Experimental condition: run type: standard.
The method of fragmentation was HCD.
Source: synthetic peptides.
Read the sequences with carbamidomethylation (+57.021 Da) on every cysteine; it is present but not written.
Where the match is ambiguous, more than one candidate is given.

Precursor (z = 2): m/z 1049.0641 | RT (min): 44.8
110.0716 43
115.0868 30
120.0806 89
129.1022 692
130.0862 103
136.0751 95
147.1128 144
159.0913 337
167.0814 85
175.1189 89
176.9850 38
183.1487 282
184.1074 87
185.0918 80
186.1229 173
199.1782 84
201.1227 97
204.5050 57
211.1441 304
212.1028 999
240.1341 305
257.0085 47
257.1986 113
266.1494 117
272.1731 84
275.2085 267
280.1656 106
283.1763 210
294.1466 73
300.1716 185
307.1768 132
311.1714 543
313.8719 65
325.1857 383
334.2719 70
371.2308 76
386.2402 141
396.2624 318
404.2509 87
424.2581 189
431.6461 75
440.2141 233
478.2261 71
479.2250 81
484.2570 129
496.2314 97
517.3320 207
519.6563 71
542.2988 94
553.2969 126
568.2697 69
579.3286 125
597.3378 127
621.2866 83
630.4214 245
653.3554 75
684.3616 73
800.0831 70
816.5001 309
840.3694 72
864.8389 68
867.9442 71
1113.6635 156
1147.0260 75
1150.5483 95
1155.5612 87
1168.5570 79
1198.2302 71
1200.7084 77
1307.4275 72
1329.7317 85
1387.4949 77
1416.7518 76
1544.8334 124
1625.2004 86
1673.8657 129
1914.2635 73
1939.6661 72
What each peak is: 129.1022 [y1-H2O]; 130.0862 [y1-NH3]; 147.1128 [y1]; 159.0913 [imm. W]; 183.1487 [a2]; 211.1441 [b2]; 257.1986 [y2-H2O]; 275.2085 [y2]; 307.1768 [b3-H2O]; 311.1714 [internal PNV]; 325.1857 [b3]; 371.2308 [internal LEK]; 386.2402 [y3-H2O]; 396.2624 [a4]; 404.2509 [y3]; 424.2581 [b4]; 440.2141 [internal PNVE]; 484.2570 [internal PSIW]; 517.3320 [y4]; 542.2988 [internal WLLE]; 553.2969 [b5]; 568.2697 [internal PNVEGA]; 597.3378 [internal PSIWL]; 630.4214 [y5]; 816.5001 [y6]; 1113.6635 [y9]; 1150.5483 [b12-H2O]; 1168.5570 [b12]; 1200.7084 [y10]; 1329.7317 [y11]; 1416.7518 [y12]; 1544.8334 [y14]; 1673.8657 [y15]
Ranking:
1. LPNVEGASESPSIWLLEKK 99%
Molecular formula: C95H153N23O30 | Calculated monoisotopic mass: 2096.1154 Da | Intensity explained: 57% | Order taken from the database: L1-P2, G6-A7, P11-S12